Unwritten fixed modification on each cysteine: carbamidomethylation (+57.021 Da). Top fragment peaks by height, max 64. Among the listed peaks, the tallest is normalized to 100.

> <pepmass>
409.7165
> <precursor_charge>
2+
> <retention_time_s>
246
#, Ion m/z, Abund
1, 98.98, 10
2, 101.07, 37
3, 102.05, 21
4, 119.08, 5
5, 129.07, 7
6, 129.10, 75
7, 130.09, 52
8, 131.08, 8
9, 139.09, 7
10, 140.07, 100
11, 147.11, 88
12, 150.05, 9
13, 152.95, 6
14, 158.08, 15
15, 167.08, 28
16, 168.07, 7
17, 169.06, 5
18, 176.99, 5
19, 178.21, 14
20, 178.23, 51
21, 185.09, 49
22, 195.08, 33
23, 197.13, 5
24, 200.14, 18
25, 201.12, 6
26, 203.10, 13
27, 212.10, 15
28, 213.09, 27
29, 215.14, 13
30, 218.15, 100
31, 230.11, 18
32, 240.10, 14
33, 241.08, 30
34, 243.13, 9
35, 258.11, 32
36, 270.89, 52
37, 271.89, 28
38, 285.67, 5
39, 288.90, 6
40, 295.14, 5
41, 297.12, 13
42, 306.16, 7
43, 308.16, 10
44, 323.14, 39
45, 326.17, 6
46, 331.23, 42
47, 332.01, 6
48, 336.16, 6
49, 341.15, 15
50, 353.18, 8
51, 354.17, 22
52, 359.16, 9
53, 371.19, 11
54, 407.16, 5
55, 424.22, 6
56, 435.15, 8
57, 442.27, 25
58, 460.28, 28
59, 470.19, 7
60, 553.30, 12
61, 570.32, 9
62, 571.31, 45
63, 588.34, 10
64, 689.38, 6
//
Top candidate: ETQELAK [confident]
Mods: none
Formula: C34H59N9O14
Calculated monoisotopic mass: 817.4181 Da
Precursor error: +0.4 ppm
Cleavages seen: 6 of 6
Order not fixed by the main ion series: none
Fragment matches: 101.07 imm Q; 102.05 a1; 129.10 y1-H2O; 130.09 y1-NH3; 147.11 y1; 200.14 y2-H2O; 201.12 y2-NH3; 203.10 a2; 213.09 b2-H2O; 218.15 y2; 285.67 y5-H2O^2+; 331.23 y3; 341.15 b3-H2O; 353.18 int QEL-H2O; 359.16 b3; 371.19 int QEL; 442.27 y4-H2O; 460.28 y4; 470.19 b4-H2O; 570.32 y5-H2O; 571.31 y5-NH3; 588.34 y5; 689.38 y6

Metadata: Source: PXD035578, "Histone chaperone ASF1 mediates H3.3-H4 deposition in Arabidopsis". The analysed material came from Arabidopsis thaliana. enzyme=trypsin. The fragmentation method was HCD.